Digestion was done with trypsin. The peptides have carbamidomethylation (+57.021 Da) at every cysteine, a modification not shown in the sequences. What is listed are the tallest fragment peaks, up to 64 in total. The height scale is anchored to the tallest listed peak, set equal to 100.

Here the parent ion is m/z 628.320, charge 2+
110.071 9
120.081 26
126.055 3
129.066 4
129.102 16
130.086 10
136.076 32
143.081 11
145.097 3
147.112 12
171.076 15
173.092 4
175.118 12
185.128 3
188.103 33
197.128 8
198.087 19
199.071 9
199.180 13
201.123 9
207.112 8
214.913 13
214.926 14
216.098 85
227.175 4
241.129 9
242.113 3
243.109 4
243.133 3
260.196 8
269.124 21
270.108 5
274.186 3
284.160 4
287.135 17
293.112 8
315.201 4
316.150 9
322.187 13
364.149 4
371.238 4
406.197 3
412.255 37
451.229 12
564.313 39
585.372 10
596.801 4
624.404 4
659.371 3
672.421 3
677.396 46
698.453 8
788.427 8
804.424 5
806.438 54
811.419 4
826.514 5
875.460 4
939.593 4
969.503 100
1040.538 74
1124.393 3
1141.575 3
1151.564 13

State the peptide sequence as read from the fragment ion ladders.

For precursor m/z 628.320 and charge 2+: neutral mass 1254.625 Da.

Series: y; read from: C-terminus; start: water plus a proton (19.018):
y2 322.187: +303.169 = possibly F + R (order not shown)
y3 451.229: +129.042 = E
y4 564.313: +113.084 = L/I
y5 677.396: +113.083 = L/I
y6 806.438: +129.042 = E
y7 969.503: +163.065 = Y
y8 1040.538: +71.035 = A
Mass difference, last y ion to MH+: 215.09 = possibly N + T, or Q + S (order not shown)

b ions: N-terminus first, starting mass one proton (1.007):
b2 216.098: +215.091 = possibly N + T, or Q + S (order not shown)
b3 287.135: +71.037 = A

Putting the steps together: [gap 215.091]AYELLE[gap 303.169]. This is not a full sequence. Read L as L or I.

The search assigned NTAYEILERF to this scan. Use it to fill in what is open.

- NT: calculated 215.091, observed 215.091
- RF: calculated 303.170, observed 303.169
Peptide mass: 1254.624 Da (calculated).

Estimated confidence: 99%
Matched peaks:
120.081: imm. F
136.076: imm. Y
145.097: int. TA-CO
173.092: int. TA
188.103: a2
198.087: b2-H2O
199.071: b2-NH3
199.180: int. IL-CO
216.098: b2
227.175: int. IL
243.133: int. EI
269.124: b3-H2O
270.108: b3-NH3
287.135: b3
293.112: int. YE
322.187: y2
364.149: int. AYE
406.197: int. YEI
451.229: y3
564.313: y4
677.396: y5
788.427: y6-H2O
806.438: y6
969.503: y7
1040.538: y8